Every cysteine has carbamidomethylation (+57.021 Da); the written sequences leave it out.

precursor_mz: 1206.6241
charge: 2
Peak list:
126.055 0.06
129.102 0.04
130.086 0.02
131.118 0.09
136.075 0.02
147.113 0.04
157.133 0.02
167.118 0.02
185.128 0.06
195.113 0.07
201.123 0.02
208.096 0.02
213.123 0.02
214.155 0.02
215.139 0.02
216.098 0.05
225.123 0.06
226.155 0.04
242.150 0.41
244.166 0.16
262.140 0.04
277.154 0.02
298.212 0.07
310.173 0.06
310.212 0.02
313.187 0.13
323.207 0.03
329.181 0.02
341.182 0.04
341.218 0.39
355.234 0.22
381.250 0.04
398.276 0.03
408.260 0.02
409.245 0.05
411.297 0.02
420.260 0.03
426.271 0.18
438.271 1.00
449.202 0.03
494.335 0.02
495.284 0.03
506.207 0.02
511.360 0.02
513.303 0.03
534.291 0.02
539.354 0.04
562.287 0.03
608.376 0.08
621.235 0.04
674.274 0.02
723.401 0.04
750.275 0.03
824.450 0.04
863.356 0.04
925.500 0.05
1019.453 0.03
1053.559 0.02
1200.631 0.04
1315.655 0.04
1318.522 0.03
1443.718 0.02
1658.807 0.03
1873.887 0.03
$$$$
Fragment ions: 147.113 (y1); 244.166 (y2); 341.218 (y3); 438.271 (y4); 608.376 (y6); 723.401 (y7); 824.450 (y8); 925.500 (y9); 1053.559 (y10); 1200.631 (y11); 1315.655 (y12); 1443.718 (y13); 1658.807 (y15); 1873.887 (y17); 242.150 (b2); 355.234 (b3); 426.271 (b4); 539.354 (b5); 129.102 (y1-H2O); 130.086 (y1-NH3); 226.155 (y2-H2O); 323.207 (y3-H2O); 420.260 (y4-H2O); 225.123 (b2-NH3); 408.260 (b4-H2O); 409.245 (b4-NH3); 214.155 (a2); 398.276 (a4); 511.360 (a5); 157.133 (internal LA-CO); 167.118 (internal PP-CO); 185.128 (internal LA); 195.113 (internal PP); 201.123 (internal IS); 216.098 (internal SQ); 298.212 (internal LAI); 313.187 (internal QLA); 329.181 (internal ISQ)
Rank 1: LQLAISQSQQDFQTTDGLPPPK 99%
Modified residues: none | Theoretical neutral mass: 2411.2333 Da | Precursor mass error: +0.2 ppm | Source protein: Epsin-2 isoform X1 (LOC118263954, A0A9R0E823) | Protein positions: 255-276 | Species: Spodoptera frugiperda | Precursor neutral mass: 2411.234 Da | Residues the ladder does not order: L1-Q2, S6-Q7, S8-Q9, G17-L18

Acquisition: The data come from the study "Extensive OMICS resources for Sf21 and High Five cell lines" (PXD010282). Species listed for the study: Spodoptera frugiperda and Trichoplusia ni. Sample details: strain: Sf21; material: cells; extract: tryptic peptides, high pH reversed-phase prefractionated; method: MaxQuant Andromeda peak list, HCD FTMS. Proteins were cut into peptides with trypsin. Multiply charged fragments may be listed at their singly charged m/z, since the data were charge-deconvoluted.